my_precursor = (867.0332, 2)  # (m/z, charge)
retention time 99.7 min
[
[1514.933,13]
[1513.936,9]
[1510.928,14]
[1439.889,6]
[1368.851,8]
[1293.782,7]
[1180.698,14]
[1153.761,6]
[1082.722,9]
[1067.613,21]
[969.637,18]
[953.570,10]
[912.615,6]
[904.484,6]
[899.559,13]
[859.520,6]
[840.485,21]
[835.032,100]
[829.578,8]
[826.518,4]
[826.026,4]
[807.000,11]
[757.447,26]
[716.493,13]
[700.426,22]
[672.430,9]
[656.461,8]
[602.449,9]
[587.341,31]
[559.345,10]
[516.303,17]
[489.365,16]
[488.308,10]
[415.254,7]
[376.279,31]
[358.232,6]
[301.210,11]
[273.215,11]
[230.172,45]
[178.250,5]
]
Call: (+229.16)-AGGTALGM(+15.99)INLLK(+229.16), 0.99
Monoisotopic mass: 1732.0323 Da | Precursor error: +11.3 ppm | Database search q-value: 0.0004 | Source protein: Purine operon repressor, PurR (Dhaf_0089, B8FY53) | Position in protein: 209-221 | Measured neutral mass: 1732.052 Da | Stretches of unproven order: none
Peak identities: y1 376.279 | y2 489.365 | y3 602.449 | y4 716.493 | y5 829.578 | b1 301.210 | b2 358.232 | b3 415.254 | b4 516.303 | b5 587.341 | b6 700.426 | b7 757.447 | b8 904.484 | y6-CH4SO 912.615 | y7-CH4SO 969.637 | y8-CH4SO 1082.722 | y9-CH4SO 1153.761 | y12-CH4SO 1368.851 | b8-CH4SO 840.485 | b9-CH4SO 953.570 | b10-CH4SO 1067.613 | b11-CH4SO 1180.698 | b12-CH4SO 1293.782 | a1 273.215 | a4 488.308 | a5 559.345 | a6 672.430 | p-CH4SO++ 835.032 | tag ion 230.172

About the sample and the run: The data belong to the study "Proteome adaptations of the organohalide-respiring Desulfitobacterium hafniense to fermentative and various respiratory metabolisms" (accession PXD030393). Sample: Desulfitobacterium hafniense DCB-2. Experimental condition: strain: DCB-2; material: cells; extract: OFF-Gel peptide fraction; fraction: 12. Protease for the digest: trypsin. Instrument used: Orbitrap Fusion Lumos. Fragmentation used: HCD.